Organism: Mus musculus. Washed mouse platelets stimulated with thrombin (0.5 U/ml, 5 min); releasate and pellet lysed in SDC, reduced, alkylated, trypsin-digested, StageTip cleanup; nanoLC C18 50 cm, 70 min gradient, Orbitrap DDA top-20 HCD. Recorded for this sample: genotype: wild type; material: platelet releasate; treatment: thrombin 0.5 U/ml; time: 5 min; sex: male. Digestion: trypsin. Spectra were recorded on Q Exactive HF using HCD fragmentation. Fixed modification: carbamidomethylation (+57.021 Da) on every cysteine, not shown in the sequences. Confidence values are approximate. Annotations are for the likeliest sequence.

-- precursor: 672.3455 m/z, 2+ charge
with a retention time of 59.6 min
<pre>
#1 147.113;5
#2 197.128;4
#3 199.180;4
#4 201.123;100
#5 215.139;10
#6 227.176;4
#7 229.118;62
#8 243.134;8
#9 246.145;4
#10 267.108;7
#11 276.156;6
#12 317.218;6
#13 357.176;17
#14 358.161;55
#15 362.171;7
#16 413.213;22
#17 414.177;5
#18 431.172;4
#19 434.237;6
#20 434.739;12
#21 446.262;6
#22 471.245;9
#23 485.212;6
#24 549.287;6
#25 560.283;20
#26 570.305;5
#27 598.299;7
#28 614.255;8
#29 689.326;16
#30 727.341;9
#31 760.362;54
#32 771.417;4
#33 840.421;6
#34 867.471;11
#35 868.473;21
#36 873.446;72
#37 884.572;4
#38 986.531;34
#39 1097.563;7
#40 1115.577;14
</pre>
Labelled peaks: 147.113 [y1], 199.180 [int(IL-CO)], 201.123 [a2], 215.139 [int(LQ(+0.98)-CO)], 227.176 [int(IL)], 229.118 [b2], 243.134 [int(LQ(+0.98))], 267.108 [int(HE)], 276.156 [y2], 358.161 [b3], 413.213 [y3], 414.177 [int(EFH)], 471.245 [b4], 485.212 [int(AEFH)], 549.287 [y9-H2O++], 560.283 [y4], 689.326 [y5], 760.362 [y6], 873.446 [y7], 986.531 [y8], 1097.563 [y9-H2O], 1115.577 [y9]
Suggested sequence: DLQ(+0.98)ILAEFHEK
Estimated probability: 0.99
Mods: deamidation on Q3
Theoretical neutral mass: 1342.6769 Da
Intensity explained: 79%
Bonds covered: 9 of 10
Residues whose order the peaks leave open: D1-L2